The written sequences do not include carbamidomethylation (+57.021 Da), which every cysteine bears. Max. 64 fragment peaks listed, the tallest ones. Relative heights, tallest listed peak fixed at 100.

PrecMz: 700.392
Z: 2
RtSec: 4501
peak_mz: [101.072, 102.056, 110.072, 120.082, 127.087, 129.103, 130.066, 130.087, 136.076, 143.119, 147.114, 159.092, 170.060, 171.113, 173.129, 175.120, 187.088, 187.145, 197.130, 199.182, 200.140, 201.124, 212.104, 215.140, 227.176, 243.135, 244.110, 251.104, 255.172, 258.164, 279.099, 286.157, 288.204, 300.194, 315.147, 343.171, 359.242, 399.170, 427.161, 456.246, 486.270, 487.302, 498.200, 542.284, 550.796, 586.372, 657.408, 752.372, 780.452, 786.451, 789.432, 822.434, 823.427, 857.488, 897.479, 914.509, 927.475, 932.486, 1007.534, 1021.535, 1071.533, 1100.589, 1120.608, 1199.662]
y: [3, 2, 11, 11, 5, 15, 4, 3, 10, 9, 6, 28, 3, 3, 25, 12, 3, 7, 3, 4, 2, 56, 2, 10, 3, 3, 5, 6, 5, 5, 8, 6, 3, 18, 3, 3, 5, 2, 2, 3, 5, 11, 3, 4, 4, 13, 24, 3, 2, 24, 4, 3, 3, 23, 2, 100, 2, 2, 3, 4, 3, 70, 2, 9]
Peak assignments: imm. Q at 101.072; imm. E at 102.056; AV-CO internal at 143.119; imm. W at 159.092; AV internal at 171.113; a2 at 173.129; y1 at 175.120; b2 at 201.124; WG internal at 244.110; VW-CO internal at 258.164; VW internal at 286.157; y2 at 288.204; b3 at 300.194; WGA internal at 315.147; y3 at 359.242; b4 at 486.270; y4 at 487.302; y10-NH3^2+ at 542.284; y10^2+ at 550.796; y5 at 586.372; y6 at 657.408; y7 at 786.451; y8 at 857.488; y9-NH3 at 897.479; y9 at 914.509; y10 at 1100.589; y11 at 1199.662
Candidate sequences: {"SLVWGAEAVQALR": 0.99}
Modified residues: none
Intensity explained: 74%
Cleavages seen: 11 of 12
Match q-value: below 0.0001
Species: Homo sapiens
Measured neutral mass: 1398.769 Da

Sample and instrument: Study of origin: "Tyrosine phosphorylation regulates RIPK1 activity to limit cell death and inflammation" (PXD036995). The analysed material came from Homo sapiens. Conditions of this sample: strain: HEK293T; material: cells; genotype: overexpression of Flag-tagged human RIPK1; treatment: anti-Flag pull-down of Flag-RIPK1; extract: anti-Flag immunoprecipitate, in-gel tryptic digest. Digestion of the proteins employed trypsin. Peptides were fragmented with HCD and the spectra were recorded on Orbitrap Fusion.